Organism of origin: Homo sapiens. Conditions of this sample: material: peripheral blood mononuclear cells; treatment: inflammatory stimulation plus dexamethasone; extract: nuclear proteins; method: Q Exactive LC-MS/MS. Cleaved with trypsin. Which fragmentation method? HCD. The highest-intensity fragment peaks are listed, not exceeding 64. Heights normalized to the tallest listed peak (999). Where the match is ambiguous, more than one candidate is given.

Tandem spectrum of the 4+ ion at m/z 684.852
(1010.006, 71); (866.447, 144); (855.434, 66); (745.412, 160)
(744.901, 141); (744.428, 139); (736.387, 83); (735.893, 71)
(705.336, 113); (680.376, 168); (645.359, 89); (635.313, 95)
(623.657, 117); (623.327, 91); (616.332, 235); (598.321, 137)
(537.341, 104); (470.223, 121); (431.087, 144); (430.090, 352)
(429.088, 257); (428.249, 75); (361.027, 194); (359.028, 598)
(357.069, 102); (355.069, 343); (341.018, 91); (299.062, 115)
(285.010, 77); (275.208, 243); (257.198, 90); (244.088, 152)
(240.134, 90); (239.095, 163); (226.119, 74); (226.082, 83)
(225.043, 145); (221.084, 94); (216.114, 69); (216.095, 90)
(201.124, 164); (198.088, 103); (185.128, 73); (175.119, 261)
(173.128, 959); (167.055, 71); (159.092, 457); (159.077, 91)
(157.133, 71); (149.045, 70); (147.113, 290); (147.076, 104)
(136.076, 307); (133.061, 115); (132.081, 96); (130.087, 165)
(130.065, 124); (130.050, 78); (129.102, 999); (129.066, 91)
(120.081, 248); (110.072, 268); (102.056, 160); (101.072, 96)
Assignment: SINEKFAGSAGWEGTESLKKPEDKK - 90%
PTMs: none
Monoisotopic mass: 2735.3766 Da
Matched intensity: 45%
Species: Homo sapiens
Stretches of unproven order: S1-I2, N3-A10, G11-W12, G14-K19, P21-D23
Identified fragments: 147.113 is y1; 275.208 is y2; 616.332 is y5; 744.428 is y6; 680.376 is y12^2; 744.901 is y13^2; 866.447 is y15^2; 201.124 is b2; 129.102 is y1-H2O; 130.087 is y1-NH3; 257.198 is y2-H2O; 598.321 is y5-H2O; 428.249 is y7-NH3^2; 735.893 is y13-H2O^2; 736.387 is y13-NH3^2; 173.128 is a2; 470.223 is int. KPED; 102.056 is immonium E; 120.081 is immonium F; 159.092 is immonium W